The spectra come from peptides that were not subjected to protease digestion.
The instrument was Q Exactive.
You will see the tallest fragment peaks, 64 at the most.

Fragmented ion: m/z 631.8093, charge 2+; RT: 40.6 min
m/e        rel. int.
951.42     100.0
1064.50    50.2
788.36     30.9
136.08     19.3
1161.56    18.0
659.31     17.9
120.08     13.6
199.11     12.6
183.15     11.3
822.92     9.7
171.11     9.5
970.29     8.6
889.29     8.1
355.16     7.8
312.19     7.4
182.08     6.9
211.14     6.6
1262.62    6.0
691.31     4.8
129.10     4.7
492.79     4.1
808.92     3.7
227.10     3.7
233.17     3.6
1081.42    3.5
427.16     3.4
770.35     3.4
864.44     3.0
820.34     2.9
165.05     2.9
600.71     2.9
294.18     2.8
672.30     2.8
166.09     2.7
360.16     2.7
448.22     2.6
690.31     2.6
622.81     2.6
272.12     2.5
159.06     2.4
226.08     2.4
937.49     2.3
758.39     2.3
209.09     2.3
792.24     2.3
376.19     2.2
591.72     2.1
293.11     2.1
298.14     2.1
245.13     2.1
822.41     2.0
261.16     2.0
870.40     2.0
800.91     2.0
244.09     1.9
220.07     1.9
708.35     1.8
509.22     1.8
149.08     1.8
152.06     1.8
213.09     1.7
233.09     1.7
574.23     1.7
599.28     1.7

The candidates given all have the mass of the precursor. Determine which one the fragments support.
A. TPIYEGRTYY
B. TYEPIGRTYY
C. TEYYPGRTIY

The answer is TPIYEGRTYY, option A. Count the b and y ions that match: 8 for A, 3 for B and 2 for C.

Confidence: 0.99
What each peak is: y1 = 182.08, y5 = 659.31, y6 = 788.36, y7 = 951.42, y8 = 1064.50, y9 = 1161.56, b2 = 199.11, b3 = 312.19, y6-H2O = 770.35, b3-H2O = 294.18, a2 = 171.11, int(PI-CO) = 183.15, int(PI) = 211.14, int(YE) = 293.11, imm Y = 136.08